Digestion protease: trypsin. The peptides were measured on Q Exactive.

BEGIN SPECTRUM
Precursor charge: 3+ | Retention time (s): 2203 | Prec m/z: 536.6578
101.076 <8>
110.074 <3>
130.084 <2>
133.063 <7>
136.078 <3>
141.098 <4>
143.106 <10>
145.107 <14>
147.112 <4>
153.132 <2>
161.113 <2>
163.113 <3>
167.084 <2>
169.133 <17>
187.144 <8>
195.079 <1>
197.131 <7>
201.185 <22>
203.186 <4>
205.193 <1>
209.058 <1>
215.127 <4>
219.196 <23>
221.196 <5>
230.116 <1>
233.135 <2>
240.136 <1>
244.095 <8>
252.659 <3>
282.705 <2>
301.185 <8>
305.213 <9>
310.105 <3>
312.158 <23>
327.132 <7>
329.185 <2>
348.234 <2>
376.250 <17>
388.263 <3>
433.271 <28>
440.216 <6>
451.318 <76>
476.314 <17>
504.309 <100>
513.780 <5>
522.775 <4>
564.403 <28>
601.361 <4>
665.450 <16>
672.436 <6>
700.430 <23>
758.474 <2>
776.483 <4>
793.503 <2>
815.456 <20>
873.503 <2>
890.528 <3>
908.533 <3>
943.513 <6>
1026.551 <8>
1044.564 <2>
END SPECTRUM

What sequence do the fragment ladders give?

Precursor record: m/z 536.6578 | charge 3+ | neutral mass 1606.952 Da.

y series (read from the C-terminus; start 19.018, water plus a proton):
y1 451.318: +432.300 = K(+304.21)
y2 564.403: +113.085 = L/I
y3 665.450: +101.047 = T
y4 793.503: +128.053 = Q
y5 908.533: +115.030 = D
The gap from the last y ion to the whole peptide (MH+) is 699.43, which corresponds to a gap, left open

b series | from N-terminus | start H+ (1.007):
b1 376.250: +375.243 = A with the terminal +304.21
b2 433.271: +57.021 = G
b3 504.309: +71.038 = A
b4 601.361: +97.052 = P
b5 700.430: +99.069 = V
b6 815.456: +115.026 = D
b7 943.513: +128.057 = Q
b8 1044.564: +101.051 = T
From the final b ion to the full peptide (MH+, water subtracted): 545.38 = a gap (could be K(+304.21) + L/I, in either order)

Sequence matched: [iTRAQ8plex]-AGAPVDQTIK[iTRAQ8plex] (theoretical mass 1606.950 Da). Note that the steps do not separate L from I.

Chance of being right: 99%
Labelled peaks:
int(QT) 230.116
int(DQ) 244.095
y2^2 282.705
whole tag 305.213
int(PVD) 312.158
b1 376.250
b2 433.271
int(PVDQ) 440.216
y1 451.318
a3 476.314
b3 504.309
y2 564.403
b4 601.361
y3 665.450
a5 672.436
b5 700.430
y4-17 776.483
y4 793.503
b6 815.456
y5-18 890.528
y5 908.533
b7 943.513
b8-18 1026.551
b8 1044.564